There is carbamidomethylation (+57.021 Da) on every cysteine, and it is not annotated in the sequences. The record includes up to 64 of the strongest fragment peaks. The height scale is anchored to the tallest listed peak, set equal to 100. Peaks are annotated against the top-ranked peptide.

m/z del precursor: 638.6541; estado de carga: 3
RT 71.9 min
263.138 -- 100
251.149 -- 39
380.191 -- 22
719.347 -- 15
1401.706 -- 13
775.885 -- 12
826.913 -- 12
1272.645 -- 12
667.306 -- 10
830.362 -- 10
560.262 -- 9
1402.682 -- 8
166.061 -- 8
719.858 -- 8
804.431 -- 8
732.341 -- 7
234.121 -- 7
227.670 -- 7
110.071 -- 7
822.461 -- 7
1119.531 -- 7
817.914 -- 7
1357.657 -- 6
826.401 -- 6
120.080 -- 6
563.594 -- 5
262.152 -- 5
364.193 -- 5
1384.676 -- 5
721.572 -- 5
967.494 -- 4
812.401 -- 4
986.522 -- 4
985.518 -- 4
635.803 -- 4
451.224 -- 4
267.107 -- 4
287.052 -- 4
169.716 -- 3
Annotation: imm H 110.071; imm F 120.080; b2 251.149; y2 263.138; int HE 267.107; b3 380.191; b4 451.224; b6 667.306; b12^2+ 719.347; b13^2+ 775.885; b14^2+ 826.401; b7 830.362
Proposed peptides:
1. LHEATDYPWRPALTPF: almost certain
Error: -3.5 ppm
Explained intensity: 57%
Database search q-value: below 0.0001
Protein match: Laminin subunit gamma-1 (LAMC1, P11047)
Position in protein: 627-642
Protein's organism: Homo sapiens
Precursor neutral mass: 1912.940 Da
Residues whose order the peaks leave open: L1-H2, T5-D6, P8-A12, P15-F16

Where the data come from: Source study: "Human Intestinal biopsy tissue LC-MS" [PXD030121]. The sample comes from Homo sapiens. The proteins underwent trypsin digestion. Mass spectrometer Orbitrap Exploris 480, fragmentation HCD.